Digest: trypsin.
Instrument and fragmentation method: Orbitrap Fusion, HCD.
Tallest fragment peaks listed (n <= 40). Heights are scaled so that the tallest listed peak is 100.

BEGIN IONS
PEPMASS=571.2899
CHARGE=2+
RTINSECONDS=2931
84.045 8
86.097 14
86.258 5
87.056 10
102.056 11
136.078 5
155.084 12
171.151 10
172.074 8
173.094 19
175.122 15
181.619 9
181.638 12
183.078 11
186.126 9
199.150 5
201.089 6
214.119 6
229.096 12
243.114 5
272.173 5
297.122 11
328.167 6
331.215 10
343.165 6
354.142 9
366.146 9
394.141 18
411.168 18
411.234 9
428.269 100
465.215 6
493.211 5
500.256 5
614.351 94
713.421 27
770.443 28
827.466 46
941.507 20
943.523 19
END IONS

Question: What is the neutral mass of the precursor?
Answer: The m/z less the proton mass (1.00728), all multiplied by 2, is 1140.565 Da.

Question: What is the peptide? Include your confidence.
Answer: EANGGVWPGVR [confident]

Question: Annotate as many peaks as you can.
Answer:
y4: 428.269
y5: 614.351
y8: 827.466
y7: 770.443
y6: 713.421
y9: 941.507
a2: 173.094
b5-18: 411.168
y1: 175.122
NGG internal: 229.096
PG internal: 155.084
b3-18: 297.122
a1: 102.056
b2-18: 183.078
imm(N): 87.056
y3: 331.215
imm(E-18): 84.045
NG internal: 172.074
b2: 201.089
NGGV internal: 328.167
ANG internal: 243.114

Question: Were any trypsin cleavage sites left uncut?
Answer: No missed cleavages.

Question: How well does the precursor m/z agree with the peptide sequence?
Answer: The calculated m/z equals 571.2911; accordingly, the error equals -2.1 ppm.

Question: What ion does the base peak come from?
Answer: It is y4 at m/z 428.269: the last 4 residues (PGVR), charge 1+.

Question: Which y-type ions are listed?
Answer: y1, y3, y4, y5, y6, y7, y8 and y9.